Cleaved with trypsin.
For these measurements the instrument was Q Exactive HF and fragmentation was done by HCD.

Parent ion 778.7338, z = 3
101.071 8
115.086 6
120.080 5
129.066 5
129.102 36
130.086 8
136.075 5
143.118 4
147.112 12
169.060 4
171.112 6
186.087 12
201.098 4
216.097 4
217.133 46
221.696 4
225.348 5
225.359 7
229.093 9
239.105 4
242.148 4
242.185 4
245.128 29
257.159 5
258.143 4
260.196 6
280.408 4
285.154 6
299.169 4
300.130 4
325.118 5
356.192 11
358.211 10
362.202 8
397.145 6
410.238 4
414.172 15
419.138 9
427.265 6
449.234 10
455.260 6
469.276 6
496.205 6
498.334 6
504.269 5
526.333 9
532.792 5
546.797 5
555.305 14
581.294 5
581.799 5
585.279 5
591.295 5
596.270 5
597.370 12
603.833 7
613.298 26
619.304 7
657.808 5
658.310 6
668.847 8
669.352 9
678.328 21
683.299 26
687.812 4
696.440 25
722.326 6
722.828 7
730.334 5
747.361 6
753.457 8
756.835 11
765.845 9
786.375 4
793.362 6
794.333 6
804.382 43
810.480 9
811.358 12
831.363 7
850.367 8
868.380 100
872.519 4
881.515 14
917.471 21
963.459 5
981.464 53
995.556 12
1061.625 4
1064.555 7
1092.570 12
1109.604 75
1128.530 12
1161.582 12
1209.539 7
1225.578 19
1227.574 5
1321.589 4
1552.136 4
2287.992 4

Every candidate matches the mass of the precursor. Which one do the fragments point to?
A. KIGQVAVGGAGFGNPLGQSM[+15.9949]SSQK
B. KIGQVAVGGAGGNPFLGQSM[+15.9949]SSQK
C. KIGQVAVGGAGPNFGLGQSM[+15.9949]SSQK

B = KIGQVAVGGAGGNPFLGQSM[+15.9949]SSQK. Matched b and y ion counts: 16 for A, 23 for B and 16 for C.

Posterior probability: 99%
Peaks accounted for: 868.380 (y8), 1109.604 (b13), 981.464 (y9), 217.133 (internal PF-28), 804.382 (y8-64), 129.102 (y1-18), 245.128 (internal PF), 613.298 (y11^2+), 683.299 (y6), 696.440 (b7), 917.471 (y9-64), 1225.578 (y11), 555.305 (b13^2+), 881.515 (b10), 1128.530 (y10), 995.556 (b12), 1161.582 (y11-64), 811.358 (y7), 186.087 (internal GQ), 147.112 (y1), 1092.570 (b13-17), 597.370 (b6), 356.192 (internal GQVA), 449.234 (y4), 358.211 (internal PFL), 669.352 (b15-17^2+ iso1), 526.333 (b5), 810.480 (b9), 229.093 (internal GGN), 362.202 (y3), 753.457 (b8), 101.071 (imm. Q), 668.847 (b15-17^2+), 850.367 (y8-18), 130.086 (y1-17), 619.304 (y6-64), 603.833 (b14^2+), 794.333 (y7-17), 285.154 (internal GQV), 171.112 (internal IG), 427.265 (b4), 747.361 (y7-64), 596.270 (y5), 963.459 (y9-18), 120.080 (imm. F), 581.799 (y11-64^2+ iso1), 546.797 (b13-17^2+), 581.294 (y11-64^2+), 129.066 (internal GA), 257.159 (y2-18), 143.118 (internal IG-28), 216.097 (internal QS), 299.169 (internal IGQ), 300.130 (internal AGGN), 410.238 (b4-17), 242.185 (b2), 258.143 (y2-17)